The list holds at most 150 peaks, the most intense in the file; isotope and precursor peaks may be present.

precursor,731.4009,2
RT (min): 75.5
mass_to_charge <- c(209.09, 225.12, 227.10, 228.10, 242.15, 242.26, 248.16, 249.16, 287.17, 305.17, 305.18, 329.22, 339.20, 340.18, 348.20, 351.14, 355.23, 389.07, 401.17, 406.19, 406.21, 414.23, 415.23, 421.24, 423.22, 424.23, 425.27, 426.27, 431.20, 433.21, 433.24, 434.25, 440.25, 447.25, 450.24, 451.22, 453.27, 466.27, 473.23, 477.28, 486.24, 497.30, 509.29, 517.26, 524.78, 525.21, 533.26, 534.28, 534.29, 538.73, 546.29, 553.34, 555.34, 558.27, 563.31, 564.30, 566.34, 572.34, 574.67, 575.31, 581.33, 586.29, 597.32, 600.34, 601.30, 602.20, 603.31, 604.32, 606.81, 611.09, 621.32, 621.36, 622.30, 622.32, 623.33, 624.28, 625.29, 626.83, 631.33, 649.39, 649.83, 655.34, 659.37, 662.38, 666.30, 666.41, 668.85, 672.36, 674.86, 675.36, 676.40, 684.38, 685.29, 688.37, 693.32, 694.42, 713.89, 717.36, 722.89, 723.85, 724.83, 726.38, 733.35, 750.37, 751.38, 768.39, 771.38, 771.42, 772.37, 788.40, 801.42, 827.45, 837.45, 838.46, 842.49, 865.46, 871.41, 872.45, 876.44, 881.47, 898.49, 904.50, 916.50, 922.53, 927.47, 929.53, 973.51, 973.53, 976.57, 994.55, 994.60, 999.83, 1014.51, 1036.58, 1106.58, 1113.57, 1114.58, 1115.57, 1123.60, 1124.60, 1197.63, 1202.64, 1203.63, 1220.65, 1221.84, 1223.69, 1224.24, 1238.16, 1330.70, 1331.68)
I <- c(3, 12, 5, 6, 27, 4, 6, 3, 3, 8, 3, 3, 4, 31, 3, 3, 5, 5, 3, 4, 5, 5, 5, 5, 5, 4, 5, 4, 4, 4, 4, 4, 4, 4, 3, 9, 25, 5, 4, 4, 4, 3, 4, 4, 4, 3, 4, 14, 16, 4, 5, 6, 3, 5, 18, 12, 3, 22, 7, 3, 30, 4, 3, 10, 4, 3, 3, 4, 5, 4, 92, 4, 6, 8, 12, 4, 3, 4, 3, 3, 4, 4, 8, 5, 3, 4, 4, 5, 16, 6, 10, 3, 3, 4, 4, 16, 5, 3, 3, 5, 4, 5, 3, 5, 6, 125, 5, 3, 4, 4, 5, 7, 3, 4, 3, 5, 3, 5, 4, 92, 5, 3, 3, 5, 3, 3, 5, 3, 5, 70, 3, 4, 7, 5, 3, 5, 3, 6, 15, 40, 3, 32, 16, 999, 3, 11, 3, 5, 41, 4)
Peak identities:
y11+ 1220.65
y7+ 768.39
y8+ 881.47
y6+ 621.32
y9+ 994.55
y12-H2O+ 1330.70
y11-H2O+ 1202.64
internal PEL 340.18
b5+ 581.33
b2+ 242.15
y5+ 534.29
y12++ 674.86
b6+ 694.42
y10+ 1123.60
b2-NH3+ 225.12
internal PELLF 600.34
b6-H2O+ 676.40
b4-NH3+ 451.22
y6+ isotope 622.32
y7-NH3+ 751.38
y2+ 248.16
y12++ isotope 675.36
y7-H2O+ 750.37
internal PE 227.10
y4-H2O+ 415.23
y12-NH3+ 1331.68
y5-NH3+ 517.26
b3+ 339.20
y4+ 433.24
precursor-NH3++ 722.89
y3+ 305.18
y10-NH3+ 1106.58
internal PE-H2O 209.09
internal LFS 348.20
b11-NH3+ 1197.63
y3-H2O+ 287.17
b4-H2O+ 450.24
y6-H2O+ 603.31
Leading candidate: IQPELLFSTQGTK
Estimated probability: 99%
Mods: none | Chemical formula: C66H108N16O21 | Calculated monoisotopic mass: 1460.7875 Da | Explained intensity: 74% | Bond coverage: 11 of 12 | Taxon: Flavobacterium johnsoniae | Order taken from the database: T12-K13

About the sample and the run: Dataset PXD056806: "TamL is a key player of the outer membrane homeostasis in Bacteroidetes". Source organism: Flavobacterium johnsoniae. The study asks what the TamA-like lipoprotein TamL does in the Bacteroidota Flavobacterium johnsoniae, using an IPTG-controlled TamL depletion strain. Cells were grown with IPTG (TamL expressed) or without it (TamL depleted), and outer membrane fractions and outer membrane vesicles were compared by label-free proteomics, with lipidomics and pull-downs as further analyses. Sample details: medium: CYE medium. Protease for the digest: trypsin. Instrument used: timsTOF Pro.